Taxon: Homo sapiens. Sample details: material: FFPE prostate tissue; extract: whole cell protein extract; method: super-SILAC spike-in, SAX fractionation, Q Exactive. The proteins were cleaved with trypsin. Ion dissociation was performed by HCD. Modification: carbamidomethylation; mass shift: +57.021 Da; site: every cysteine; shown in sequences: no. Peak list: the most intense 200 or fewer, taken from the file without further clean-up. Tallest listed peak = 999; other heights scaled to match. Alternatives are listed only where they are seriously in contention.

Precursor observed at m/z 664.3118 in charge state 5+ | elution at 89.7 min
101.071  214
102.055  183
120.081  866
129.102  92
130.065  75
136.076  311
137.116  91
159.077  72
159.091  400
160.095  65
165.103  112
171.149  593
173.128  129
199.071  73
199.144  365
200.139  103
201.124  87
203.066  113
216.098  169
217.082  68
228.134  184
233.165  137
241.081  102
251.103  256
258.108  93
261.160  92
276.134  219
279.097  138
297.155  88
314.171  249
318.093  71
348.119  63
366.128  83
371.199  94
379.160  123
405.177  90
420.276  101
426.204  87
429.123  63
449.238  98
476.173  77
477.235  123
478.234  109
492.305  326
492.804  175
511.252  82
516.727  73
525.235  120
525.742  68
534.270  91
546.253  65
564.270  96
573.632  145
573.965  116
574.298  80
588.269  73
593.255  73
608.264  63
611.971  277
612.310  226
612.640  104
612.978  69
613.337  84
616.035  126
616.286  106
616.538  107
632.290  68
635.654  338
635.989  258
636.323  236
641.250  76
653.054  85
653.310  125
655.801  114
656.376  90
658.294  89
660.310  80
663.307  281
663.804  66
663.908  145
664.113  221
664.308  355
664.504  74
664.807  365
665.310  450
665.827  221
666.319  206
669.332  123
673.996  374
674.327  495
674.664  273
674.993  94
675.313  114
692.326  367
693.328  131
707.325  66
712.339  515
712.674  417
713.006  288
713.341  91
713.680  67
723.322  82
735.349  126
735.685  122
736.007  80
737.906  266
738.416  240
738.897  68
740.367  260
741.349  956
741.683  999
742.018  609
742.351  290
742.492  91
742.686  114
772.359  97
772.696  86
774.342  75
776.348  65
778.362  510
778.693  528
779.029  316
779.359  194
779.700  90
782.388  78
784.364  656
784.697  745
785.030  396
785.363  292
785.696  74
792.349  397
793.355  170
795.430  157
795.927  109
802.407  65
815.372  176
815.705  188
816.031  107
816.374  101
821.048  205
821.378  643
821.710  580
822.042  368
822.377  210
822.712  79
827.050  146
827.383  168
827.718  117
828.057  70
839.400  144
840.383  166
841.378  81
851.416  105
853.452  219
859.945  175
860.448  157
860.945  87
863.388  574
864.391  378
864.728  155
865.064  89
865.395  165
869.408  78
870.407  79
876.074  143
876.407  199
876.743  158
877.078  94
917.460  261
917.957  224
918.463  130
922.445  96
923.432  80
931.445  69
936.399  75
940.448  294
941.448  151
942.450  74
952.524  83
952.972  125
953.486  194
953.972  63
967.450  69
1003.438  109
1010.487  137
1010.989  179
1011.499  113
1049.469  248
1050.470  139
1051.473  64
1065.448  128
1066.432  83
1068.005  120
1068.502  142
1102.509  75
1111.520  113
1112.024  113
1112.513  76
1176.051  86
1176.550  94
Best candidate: VVDYSQFQESDDADEDYGRDSGPPTKKIR
Confidence in the match: secure, 99%
PTMs: none
Chemical formula: C141H213N39O54
Calculated monoisotopic mass: 3316.5120 Da
Explained intensity: 57%
Bond coverage: 19 of 28
From protein: Nuclear ubiquitous casein and cyclin-dependent kinase substrate 1 (NUCKS1, Q9H1E3)
Residues: 10-38
Species: Homo sapiens
Observed mass: 3316.523 Da
Residues whose order the peaks leave open: G18-D20, S21-G22, P24-R29
Fragment assignments:
101.071	immonium Q
102.055	immonium E
120.081	immonium F
136.076	immonium Y
171.149	a2
199.071	int(ES-H2O)
199.144	b2
200.139	y3-NH3^2
203.066	int(SD)
216.098	int(SQ)
217.082	int(ES)
251.103	int(YS)
258.108	int(QE)
276.134	int(QF)
279.097	int(DY)
314.171	b3
318.093	int(SDD)
348.119	int(DYS-H2O)
366.128	int(DYS)
379.160	int(YSQ)
405.177	int(FQE)
420.276	y7^2
449.238	a4
477.235	b4
492.305	y9^2
492.804	y9^2+i
546.253	b5-H2O
564.270	b5
573.632	y15^3
573.965	y15^3+i
574.298	y15^3+2i
611.971	y16^3
612.310	y16^3+i
612.640	y16^3+2i
612.978	y16^3+3i
635.654	y17^3
635.989	y17^3+i
636.323	y17^3+2i
656.376	y12^2
664.308	p^5
664.504	p^5+i
673.996	y18^3
674.327	y18^3+i
674.664	y18^3+2i
674.993	y18^3+3i
692.326	b6
693.328	b6+i
712.339	y19^3
712.674	y19^3+i
713.006	y19^3+2i
713.341	y19^3+3i
737.906	y13^2
741.349	y20^3
741.683	y20^3+i
742.018	y20^3+2i
742.351	y20^3+3i
742.492	y6
784.364	y21^3
784.697	y21^3+i
785.030	y21^3+2i
785.363	y21^3+3i
795.430	y14^2
795.927	y14^2+i
821.378	b7-H2O
822.377	b7-H2O+i
827.050	y22^3
827.383	y22^3+i
827.718	y22^3+2i
828.057	y22^3+3i
839.400	b7
859.945	y15^2
860.448	y15^2+i
860.945	y15^2+2i
876.074	y23^3
876.407	y23^3+i
876.743	y23^3+2i
877.078	y23^3+3i
917.460	y16^2
917.957	y16^2+i
918.463	y16^2+2i
952.972	y17^2
967.450	b8
1010.487	y18^2
1010.989	y18^2+i
1011.499	y18^2+2i
1068.005	y19^2
1068.502	y19^2+i
1102.509	y20-H2O^2
1111.520	y20^2
1112.024	y20^2+i
1176.051	y21^2
1176.550	y21^2+i